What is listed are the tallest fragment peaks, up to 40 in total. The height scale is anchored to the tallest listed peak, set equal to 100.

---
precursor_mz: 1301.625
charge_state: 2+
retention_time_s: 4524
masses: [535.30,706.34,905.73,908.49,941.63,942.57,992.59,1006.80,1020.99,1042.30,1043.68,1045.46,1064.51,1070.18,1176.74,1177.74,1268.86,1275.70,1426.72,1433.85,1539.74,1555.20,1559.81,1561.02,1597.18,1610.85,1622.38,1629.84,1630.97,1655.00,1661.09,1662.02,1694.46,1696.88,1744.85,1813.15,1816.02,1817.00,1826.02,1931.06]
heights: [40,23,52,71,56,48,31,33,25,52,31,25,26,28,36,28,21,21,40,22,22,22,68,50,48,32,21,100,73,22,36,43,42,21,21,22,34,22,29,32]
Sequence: MVEAAGLDADPEQVLASGAAMDVWR
Certainty: near certain
Elemental formula: C111H176N30O38S2
Calculated mass: 2601.2203 Da
Cleavages seen: 11 of 24
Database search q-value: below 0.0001
Peak identities: 706.34 -> y5 | 905.73 -> y8 | 908.49 -> y17++ | 992.59 -> y9 | 1176.74 -> y11 | 1177.74 -> y11 13C | 1275.70 -> y12 | 1426.72 -> b14 | 1539.74 -> b15 | 1610.85 -> b16 | 1629.84 -> y15 | 1630.97 -> y15 13C | 1744.85 -> y16 | 1816.02 -> y17 | 1817.00 -> y17 13C | 1826.02 -> b19 | 1931.06 -> y18

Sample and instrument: The sample is from Cutibacterium granulosum DSM 20700. Protease: trypsin. Mass spectrometer Orbitrap Fusion Lumos, fragmentation CID. Fragment tolerance: 0.5 m/z.